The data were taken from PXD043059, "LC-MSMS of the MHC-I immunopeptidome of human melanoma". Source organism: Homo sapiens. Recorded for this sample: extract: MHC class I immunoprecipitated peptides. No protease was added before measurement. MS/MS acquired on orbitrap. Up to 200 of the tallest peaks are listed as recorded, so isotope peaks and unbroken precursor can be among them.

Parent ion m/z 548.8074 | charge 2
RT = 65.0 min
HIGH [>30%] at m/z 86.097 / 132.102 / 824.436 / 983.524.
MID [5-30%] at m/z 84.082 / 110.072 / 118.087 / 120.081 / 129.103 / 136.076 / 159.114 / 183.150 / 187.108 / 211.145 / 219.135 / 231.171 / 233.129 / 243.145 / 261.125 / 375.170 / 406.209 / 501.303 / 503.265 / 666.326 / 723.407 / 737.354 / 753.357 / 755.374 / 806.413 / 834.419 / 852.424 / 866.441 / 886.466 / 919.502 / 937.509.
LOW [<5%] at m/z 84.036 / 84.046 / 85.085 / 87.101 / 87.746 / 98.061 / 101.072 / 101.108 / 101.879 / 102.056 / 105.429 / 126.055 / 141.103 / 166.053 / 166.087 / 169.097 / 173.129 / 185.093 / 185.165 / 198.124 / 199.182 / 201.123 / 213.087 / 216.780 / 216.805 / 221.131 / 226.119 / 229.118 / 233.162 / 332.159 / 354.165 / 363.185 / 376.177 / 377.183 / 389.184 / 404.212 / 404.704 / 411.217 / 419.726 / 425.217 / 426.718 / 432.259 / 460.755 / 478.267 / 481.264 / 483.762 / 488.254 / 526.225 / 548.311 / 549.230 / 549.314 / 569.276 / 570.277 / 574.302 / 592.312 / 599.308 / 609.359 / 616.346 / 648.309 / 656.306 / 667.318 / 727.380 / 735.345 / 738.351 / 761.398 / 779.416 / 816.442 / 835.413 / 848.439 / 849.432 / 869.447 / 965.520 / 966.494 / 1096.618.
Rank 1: LPYNKYSVL
Match confidence: 0.99
Elemental formula: C53H81N11O14
Precursor error: +3.5 ppm
Bond coverage: 8 of 8
Protein: Peroxisomal coenzyme A diphosphatase NUDT7 (NUDT7, P0C024)
Protein positions: 35-43
Species: Homo sapiens
Precursor neutral mass: 1095.600 Da
Residues whose order the peaks leave open: none
Interpreted peaks:
132.102  y1
231.171  y2
481.264  y4
609.359  y5
723.407  y6
886.466  y7
983.524  y8
211.145  b2
488.254  b4
616.346  b5
779.416  b6
866.441  b7
965.520  b8
869.447  y7-NH3
966.494  y8-NH3
761.398  b6-H2O
848.439  b7-H2O
849.432  b7-NH3
425.217  b7-NH3 2+
183.150  a2
159.114  int. SV-CO
169.097  int. SV-H2O
187.108  int. SV
233.129  int. PY-CO
243.145  int. NK
261.125  int. PY
375.170  int. PYN
406.209  int. YNK
478.267  int. KYSV
503.265  int. PYNK
569.276  int. YNKY
666.326  int. PYNKY
753.357  int. PYNKYS
84.082  K-NH3 immonium
86.097  L/I immonium
101.108  K immonium
136.076  Y immonium
85.085  K-NH3 immonium iso1
87.101  L/I immonium iso1
570.277  int. YNKY iso1